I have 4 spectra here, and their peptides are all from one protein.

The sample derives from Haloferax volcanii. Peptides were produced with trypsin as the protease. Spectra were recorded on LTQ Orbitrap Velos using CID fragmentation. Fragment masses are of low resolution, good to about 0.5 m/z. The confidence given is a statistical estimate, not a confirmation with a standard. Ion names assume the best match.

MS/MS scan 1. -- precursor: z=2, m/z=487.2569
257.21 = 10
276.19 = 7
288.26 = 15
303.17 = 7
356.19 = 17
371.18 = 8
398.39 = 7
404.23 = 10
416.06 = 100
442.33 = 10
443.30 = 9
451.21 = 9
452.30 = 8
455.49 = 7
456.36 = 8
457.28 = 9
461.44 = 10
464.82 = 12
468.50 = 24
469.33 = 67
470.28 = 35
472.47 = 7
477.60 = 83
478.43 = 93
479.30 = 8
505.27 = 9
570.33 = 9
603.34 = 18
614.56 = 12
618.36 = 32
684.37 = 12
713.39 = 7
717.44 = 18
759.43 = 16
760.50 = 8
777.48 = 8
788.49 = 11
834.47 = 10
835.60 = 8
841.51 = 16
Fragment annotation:
mz,ion
404.23,y(4)
505.27,y(5) +T
618.36,y(6) +I
717.44,y(7) +V
788.49,y(8) +A
257.21,b(3) +NAA
356.19,b(4) +V
469.33,b(5) +I
570.33,b(6) +T
684.37,b(8) +GG
841.51,y(9)-H2O
451.21,b(5)-H2O
478.43,parent-H2O++
Proposed peptides:
  NAAVITGGDR - 0.99

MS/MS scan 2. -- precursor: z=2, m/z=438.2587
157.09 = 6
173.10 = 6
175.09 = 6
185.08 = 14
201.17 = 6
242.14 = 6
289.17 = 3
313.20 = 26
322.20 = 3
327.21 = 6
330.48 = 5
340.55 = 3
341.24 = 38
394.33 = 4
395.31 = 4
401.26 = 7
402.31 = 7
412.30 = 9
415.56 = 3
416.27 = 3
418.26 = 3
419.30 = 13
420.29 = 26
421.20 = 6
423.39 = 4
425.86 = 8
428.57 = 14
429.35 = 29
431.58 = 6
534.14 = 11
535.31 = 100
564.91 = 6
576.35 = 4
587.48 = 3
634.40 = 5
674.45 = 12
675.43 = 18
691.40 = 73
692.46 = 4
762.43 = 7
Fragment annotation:
mz,ion
175.09,y(1) +R
289.17,y(2) +N
535.31,y(4) +VF
634.40,y(5) +V
691.40,y(6) +G
762.43,y(7) +A
185.08,b(2) +LA
242.14,b(3) +G
341.24,b(4) +V
587.48,b(6) +VF
418.26,y(3)-H2O
419.30,y(3)-NH3
674.45,y(6)-NH3
313.20,a(4)
412.30,a(5)
429.35,parent-H2O++
692.46,y(6) isotope
Proposed peptides:
  LAGVVFNR - 0.99

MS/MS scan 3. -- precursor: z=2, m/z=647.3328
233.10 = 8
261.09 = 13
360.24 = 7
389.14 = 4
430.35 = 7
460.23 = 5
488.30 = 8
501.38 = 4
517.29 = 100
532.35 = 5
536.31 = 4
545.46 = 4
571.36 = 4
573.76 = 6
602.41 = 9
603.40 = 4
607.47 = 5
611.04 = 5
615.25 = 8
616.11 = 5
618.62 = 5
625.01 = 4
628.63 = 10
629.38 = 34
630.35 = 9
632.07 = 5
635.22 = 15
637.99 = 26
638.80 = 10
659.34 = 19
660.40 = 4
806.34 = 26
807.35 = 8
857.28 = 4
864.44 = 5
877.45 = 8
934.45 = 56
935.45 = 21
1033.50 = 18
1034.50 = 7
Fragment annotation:
mz,ion
430.35,y(4)
545.46,y(5) +D
602.41,y(6) +G
659.34,y(7) +G
806.34,y(8) +M[Oxidation]
877.45,y(9) +A
934.45,y(10) +G
1033.50,y(11) +V
517.29,y(11)++
573.76,y(12)++ +L
261.09,b(2) +FL
360.24,b(3) +V
488.30,b(5) +GA
635.22,b(6) +M[Oxidation]
864.44,b(9) +GGD
935.45,b(10) +A
233.10,a(2)
460.23,a(5)
603.40,y(6) isotope
660.40,y(7) isotope
807.35,y(8) isotope
1034.50,y(11) isotope
Proposed peptides:
  FLVGAM[Oxidation]GGDAALR - 0.99

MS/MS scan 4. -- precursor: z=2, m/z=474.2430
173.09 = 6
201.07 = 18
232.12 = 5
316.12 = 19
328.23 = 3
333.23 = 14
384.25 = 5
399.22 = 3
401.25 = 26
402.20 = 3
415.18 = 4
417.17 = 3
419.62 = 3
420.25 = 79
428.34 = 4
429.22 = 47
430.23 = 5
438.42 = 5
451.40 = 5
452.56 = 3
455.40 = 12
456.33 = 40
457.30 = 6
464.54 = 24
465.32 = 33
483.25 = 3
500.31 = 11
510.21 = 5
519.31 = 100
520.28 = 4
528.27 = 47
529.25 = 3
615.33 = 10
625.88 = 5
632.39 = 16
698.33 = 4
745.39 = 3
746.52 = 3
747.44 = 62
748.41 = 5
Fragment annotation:
mz,ion
232.12,y(2) +GR
333.23,y(3) +T
420.25,y(4) +S
519.31,y(5) +V
632.39,y(6) +I
747.44,y(7) +D
201.07,b(2) +AE
316.12,b(3) +D
429.22,b(4) +I
528.27,b(5) +V
615.33,b(6) +S
510.21,b(5)-H2O
698.33,b(7)-H2O
173.09,a(2)
401.25,a(4)
500.31,a(5)
745.39,a(8)
465.32,parent-H2O++
430.23,b(4) isotope
520.28,y(5) isotope
529.25,b(5) isotope
748.41,y(7) isotope
Proposed peptides:
  AEDIVSTGR - 0.99

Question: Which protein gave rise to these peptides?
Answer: AAA family ATPase (FQA18_00705, A0A558GFI9).

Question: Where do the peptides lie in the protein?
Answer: LAGVVFNR (168-175), FLVGAMGGDAALR (238-250), NAAVITGGDR (257-266), AEDIVSTGR (319-327).

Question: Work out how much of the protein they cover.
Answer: 11% of the sequence (40 out of 378 residues).